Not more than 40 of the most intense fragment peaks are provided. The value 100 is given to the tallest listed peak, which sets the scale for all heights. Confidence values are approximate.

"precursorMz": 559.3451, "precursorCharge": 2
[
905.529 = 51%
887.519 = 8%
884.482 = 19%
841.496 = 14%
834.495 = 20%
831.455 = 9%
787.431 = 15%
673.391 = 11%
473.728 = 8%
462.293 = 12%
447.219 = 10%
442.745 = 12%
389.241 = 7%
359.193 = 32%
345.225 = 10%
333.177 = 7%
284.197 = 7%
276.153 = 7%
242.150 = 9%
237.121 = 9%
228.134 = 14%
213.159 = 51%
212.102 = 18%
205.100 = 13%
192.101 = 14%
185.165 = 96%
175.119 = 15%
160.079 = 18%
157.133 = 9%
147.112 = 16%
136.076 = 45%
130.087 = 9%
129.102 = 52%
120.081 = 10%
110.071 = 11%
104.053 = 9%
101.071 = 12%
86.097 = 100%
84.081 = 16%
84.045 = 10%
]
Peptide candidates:
* VLAGTTITITK - 0.99
PTMs: none
Molecular formula: C50H92N12O16
Explained intensity: 56%
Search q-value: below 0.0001
Precursor neutral mass: 1116.676 Da
Order not shown by the fragments: V1-L2, T5-I7, T8-T10
Annotated peaks:
- imm K-NH3, 84.081
- imm L/I, 86.097
- y1-H2O, 129.102
- y1-NH3, 130.087
- y1, 147.112
- a2, 185.165
- b2, 213.159
- int(LAG), 242.150
- b3, 284.197
- y7++, 389.241
- y4, 462.293
- y8, 834.495
- y9-H2O, 887.519
- y9, 905.529

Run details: Material from Maribacter sp. MAR_2009_72 was analysed. Recorded for this sample: strain: MAR_2009_72 (DSM 29384); material: cells; medium: HaHa_100V with 0.3 g/L casamino acids; treatment: galactose; dose: 2 g/L; time: harvest at OD600 0.25. The digestion used trypsin. Fragmentation: HCD; instrument: Q Exactive HF.